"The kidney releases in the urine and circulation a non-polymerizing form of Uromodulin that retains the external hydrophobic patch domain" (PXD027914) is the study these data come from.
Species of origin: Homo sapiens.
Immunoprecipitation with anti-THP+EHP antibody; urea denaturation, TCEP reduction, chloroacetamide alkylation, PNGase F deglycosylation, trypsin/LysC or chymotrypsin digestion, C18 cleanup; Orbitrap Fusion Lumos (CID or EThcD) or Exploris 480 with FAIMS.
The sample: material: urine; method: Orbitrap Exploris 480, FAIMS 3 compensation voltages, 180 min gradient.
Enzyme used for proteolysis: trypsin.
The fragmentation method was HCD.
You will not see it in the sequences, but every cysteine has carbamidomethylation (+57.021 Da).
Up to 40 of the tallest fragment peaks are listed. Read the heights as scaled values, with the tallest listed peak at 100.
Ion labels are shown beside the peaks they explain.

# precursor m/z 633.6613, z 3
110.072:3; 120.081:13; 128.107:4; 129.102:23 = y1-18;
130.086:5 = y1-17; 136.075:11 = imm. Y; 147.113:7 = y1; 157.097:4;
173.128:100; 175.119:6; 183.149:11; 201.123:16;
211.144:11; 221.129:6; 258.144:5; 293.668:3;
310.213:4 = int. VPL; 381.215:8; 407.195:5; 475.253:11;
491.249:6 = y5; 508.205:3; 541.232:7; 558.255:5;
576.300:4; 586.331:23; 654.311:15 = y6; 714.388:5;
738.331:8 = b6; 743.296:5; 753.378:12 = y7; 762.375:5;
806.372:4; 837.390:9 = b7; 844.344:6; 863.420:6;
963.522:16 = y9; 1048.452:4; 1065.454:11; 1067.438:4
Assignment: NKCYTAVVPLVYGGETK
Certainty: 0.90
Modifications: only the fixed ones | Calculated monoisotopic mass: 1897.9608 Da | Precursor mass error: +0.7 ppm | Share of listed intensity explained: 28% | Backbone bonds with an ion: 7 of 16 | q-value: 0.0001 | Protein match: Immunoglobulin J chain (JCHAIN, P01591) | Location: 129-145 | Taxon: Homo sapiens | Precursor neutral mass: 1897.962 Da